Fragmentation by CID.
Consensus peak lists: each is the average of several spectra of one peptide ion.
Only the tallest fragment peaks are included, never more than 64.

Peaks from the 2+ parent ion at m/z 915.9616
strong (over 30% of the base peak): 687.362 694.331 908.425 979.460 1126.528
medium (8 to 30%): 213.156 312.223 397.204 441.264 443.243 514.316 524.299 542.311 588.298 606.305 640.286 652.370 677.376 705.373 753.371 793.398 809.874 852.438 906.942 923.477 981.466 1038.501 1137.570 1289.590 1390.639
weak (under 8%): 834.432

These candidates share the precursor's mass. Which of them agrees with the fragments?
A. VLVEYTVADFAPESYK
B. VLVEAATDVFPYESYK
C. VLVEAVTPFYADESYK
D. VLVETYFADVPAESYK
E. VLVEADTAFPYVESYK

D
Matched b and y ions per candidate: 10 for A, 6 for B, 6 for C, 18 for D and 6 for E.

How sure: 0.99
Matched peaks: 397.20 y(3)+, 694.33 y(6)+, 793.40 y(7)+, 908.43 y(8)+, 979.46 y(9)+, 1126.53 y(10)+, 1289.59 y(11)+, 1390.64 y(12)+, 809.87 y(14)++, 213.16 b(2)+, 312.22 b(3)+, 441.26 b(4)+, 542.31 b(5)+, 705.37 b(6)+, 852.44 b(7)+, 923.48 b(8)+, 1038.50 b(9)+, 1137.57 b(10)+, 524.30 b(5)-H2O+, 687.36 b(6)-H2O+, 834.43 b(7)-H2O+, 514.32 a(5)+, 677.38 a(6)+, 906.94 precursor-H2O++, 443.24 int. LVET